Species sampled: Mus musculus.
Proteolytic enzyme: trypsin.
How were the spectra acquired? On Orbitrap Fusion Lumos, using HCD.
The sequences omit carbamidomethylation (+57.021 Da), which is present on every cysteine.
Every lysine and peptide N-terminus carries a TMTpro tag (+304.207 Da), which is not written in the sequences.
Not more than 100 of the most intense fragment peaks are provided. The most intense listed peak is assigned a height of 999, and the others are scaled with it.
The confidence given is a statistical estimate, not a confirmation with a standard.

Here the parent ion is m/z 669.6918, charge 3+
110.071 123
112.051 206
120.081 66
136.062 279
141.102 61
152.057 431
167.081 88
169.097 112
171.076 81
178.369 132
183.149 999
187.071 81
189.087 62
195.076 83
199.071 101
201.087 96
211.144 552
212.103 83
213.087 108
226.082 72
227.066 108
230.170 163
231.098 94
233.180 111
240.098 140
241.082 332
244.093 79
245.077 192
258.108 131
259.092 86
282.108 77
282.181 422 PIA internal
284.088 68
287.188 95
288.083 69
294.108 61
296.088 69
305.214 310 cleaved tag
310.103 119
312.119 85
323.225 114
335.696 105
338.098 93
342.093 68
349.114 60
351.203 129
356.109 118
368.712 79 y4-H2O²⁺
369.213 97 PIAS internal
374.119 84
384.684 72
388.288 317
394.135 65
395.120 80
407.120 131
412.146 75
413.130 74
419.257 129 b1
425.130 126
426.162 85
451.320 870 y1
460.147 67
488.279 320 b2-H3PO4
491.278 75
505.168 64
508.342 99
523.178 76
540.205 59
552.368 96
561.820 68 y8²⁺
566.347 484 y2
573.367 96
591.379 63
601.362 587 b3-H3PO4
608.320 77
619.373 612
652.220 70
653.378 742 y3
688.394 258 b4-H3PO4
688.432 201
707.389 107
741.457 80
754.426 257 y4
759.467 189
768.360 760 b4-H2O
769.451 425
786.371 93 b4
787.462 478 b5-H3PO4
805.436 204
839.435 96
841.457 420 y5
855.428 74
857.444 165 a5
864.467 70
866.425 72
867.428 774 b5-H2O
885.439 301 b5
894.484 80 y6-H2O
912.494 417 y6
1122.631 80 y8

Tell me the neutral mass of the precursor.
M = (m/z − 1.00728) × 3 = 2006.054 Da.

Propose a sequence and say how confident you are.
1. NS[+79.9663]ISVPIASTSDK	90%
2. NSIS[+79.9663]VPIASTSDK	5%
The doubt is over which residue is modified.

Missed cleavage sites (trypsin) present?
Missed cleavages: none.